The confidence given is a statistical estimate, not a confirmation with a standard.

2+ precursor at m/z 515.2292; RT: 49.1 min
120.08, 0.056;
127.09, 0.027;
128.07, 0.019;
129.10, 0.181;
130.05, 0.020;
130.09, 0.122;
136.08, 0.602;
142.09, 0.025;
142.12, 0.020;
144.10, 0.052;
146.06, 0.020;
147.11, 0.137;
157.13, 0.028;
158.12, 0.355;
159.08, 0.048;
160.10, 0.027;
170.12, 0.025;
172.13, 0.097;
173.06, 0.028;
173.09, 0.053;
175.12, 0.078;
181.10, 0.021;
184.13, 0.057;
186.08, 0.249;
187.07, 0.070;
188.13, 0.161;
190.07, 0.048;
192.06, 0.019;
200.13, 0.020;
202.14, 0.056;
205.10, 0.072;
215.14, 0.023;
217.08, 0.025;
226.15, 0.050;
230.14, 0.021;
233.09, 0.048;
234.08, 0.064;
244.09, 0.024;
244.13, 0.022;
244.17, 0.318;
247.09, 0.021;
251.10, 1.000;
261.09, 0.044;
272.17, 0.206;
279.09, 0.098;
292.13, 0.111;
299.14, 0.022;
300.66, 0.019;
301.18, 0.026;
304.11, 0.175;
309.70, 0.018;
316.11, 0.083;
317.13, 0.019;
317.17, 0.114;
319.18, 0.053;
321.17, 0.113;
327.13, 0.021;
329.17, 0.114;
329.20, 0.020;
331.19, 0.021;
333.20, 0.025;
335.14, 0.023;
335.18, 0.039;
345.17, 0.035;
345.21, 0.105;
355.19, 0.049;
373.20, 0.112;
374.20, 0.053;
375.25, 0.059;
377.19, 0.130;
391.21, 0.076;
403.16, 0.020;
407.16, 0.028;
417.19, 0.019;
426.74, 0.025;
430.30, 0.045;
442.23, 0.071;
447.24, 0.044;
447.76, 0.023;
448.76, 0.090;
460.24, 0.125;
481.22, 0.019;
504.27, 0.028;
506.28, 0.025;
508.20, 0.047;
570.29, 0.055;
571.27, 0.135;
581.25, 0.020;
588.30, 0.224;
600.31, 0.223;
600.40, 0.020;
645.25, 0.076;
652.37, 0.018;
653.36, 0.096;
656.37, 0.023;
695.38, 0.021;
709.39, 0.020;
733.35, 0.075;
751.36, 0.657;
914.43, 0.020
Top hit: N(+0.98)YYQDTPK
How sure: almost certain
Modified residues: deamidation on N1 | Formula: C46H64N10O17 | Calculated monoisotopic mass: 1028.4451 Da | Intensity explained: 49% | Protein's organism: Homo sapiens | Residues whose order the peaks leave open: none
Annotated peaks:
  129.10 y1-H2O
  130.09 y1-NH3
  136.08 immonium Y
  147.11 y1
  217.08 int. DT
  226.15 y2-H2O
  244.09 int. QD
  244.17 y2
  251.10 a2
  261.09 b2-H2O
  279.09 b2
  292.13 int. YQ
  345.21 y3
  407.16 int. YQD
  442.23 y4-H2O
  460.24 y4
  508.20 int. YQDT
  570.29 y5-H2O
  571.27 y5-NH3
  588.30 y5
  733.35 y6-H2O
  751.36 y6
  914.43 y7

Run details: Sample organism: Homo sapiens. Experimental condition: run type: fraction series; strain: HEK293; material: cells; dose: 250 µg peptide; fraction: 01. The proteins underwent trypsin digestion. The technique used to fragment the peptides was HCD.